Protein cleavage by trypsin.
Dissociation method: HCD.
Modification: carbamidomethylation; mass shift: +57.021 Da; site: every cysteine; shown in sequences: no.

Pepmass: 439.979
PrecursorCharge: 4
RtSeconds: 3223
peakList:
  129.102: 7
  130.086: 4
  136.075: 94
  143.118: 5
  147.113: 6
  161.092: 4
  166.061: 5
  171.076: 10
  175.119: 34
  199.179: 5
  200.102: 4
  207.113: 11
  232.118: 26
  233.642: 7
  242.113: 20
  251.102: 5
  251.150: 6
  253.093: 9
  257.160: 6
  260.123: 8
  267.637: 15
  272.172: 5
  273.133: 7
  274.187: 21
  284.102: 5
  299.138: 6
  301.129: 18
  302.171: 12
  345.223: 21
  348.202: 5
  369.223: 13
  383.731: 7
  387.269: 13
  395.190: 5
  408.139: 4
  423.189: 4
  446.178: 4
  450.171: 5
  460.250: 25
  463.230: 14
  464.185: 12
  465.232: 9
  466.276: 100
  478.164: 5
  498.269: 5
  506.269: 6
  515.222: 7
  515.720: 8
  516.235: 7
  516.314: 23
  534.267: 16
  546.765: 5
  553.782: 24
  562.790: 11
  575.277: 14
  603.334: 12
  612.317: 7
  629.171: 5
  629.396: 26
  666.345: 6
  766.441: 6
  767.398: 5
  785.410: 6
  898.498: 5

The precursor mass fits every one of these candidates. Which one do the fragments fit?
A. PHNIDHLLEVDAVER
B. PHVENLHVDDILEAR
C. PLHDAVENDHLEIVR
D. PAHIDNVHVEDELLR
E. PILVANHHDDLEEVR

Answer: C

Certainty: 99%
Fragment annotation:
175.119  y1
274.187  y2
387.269  y3
516.314  y4
629.396  y5
383.731  y6²⁺
498.269  y8²⁺
562.790  y9²⁺
612.317  y10²⁺
348.202  b3
463.230  b4
232.118  b4²⁺
534.267  b5
267.637  b5²⁺
257.160  y2-NH3
553.782  y9-H2O²⁺
506.269  a5
Likely also present: STAYEDYYYHPPPR [z=4] - b3 260.123, y2 272.172, y3 369.223, b4 423.189, y4 466.276, y5 603.334